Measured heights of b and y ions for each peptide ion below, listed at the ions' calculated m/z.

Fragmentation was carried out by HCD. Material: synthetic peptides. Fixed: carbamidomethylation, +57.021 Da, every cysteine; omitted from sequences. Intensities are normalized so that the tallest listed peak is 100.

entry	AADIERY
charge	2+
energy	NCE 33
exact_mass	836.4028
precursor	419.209
|m/z|Intensity|assignment|
|:-:|:-:|:-:|
|143.081|29|b2+|
|182.081|27|y1+|
|258.108|13|b3+|
|290.658|1|y4++|
|338.182|12|y2+|
|467.225|32|y3+|
|580.309|47|y4+|
|656.336|1|b6+|
|695.336|100|y5+|
|766.373|24|y6+|
//

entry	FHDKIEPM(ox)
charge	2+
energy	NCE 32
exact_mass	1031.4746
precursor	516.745
|m/z|Intensity|assignment|
|:-:|:-:|:-:|
|166.053|18|y1+|
|263.106|100|y2+|
|285.135|47|b2+|
|385.695|1|b6++|
|392.149|2|y3+|
|400.162|10|b3+|
|443.210|46|y7++|
|528.257|7|b4+|
|633.328|5|y5+|
|641.341|10|b5+|
|748.355|22|y6+|
|770.383|30|b6+|
|885.413|3|y7+|
//

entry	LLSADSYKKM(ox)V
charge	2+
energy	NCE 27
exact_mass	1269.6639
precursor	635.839
|m/z|Intensity|assignment|
|:-:|:-:|:-:|
|227.175|46|b2+|
|265.122|10|y2+|
|314.207|13|b3+|
|393.217|8|y3+|
|443.721|3|y7++|
|479.239|8|y8++|
|500.271|5|b5+|
|521.312|8|y4+|
|522.755|100|y9++|
|577.300|10|b10++|
|579.297|36|y10++|
|684.375|8|y5+|
|771.407|15|y6+|
|886.434|18|y7+|
|957.471|13|y8+|
|1006.557|13|b9+|
|1044.503|64|y9+|
|1157.587|3|y10+|
//